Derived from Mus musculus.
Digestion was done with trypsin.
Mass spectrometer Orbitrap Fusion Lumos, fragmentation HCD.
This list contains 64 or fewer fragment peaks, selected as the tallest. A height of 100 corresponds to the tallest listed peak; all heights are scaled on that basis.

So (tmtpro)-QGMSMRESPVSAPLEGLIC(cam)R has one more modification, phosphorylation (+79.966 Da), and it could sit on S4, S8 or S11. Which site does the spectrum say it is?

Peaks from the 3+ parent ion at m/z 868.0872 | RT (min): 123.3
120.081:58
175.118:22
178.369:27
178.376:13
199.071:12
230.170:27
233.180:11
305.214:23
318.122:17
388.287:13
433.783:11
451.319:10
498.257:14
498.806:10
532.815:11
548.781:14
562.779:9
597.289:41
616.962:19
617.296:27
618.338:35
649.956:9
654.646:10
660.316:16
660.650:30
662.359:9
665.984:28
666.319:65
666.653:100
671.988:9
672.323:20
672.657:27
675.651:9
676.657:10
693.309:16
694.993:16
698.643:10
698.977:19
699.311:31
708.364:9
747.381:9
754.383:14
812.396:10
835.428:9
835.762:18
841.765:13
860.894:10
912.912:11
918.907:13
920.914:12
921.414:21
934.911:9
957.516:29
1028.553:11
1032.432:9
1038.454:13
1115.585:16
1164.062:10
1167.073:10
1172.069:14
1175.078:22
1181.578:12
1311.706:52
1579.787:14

Answer: S8 ((tmtpro)-QGMSMRES(ph)PVSAPLEGLIC(cam)R). The signal assigned to y10 at 1115.585 and y12 at 1311.706 is compatible with S8 and not with S11. Localization to S8 is in line with b6²⁺ at 498.257, b7²⁺ at 562.779 and b4 at 708.364; localization to S4 is not.

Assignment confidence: 0.99
Peak assignments: 1311.706 [y12], 597.289 [b8-H3PO4²⁺], 618.338 [y5], 957.516 [y8], 305.214 [intact tag], 175.118 [y1], 835.762 [precursor-H3PO4³⁺ M+1], 318.122 [y2-NH3], 1115.585 [y10], 498.257 [b6²⁺], 1028.553 [y9], 835.428 [precursor-H3PO4³⁺], 562.779 [b7²⁺], 708.364 [b4], 747.381 [y6]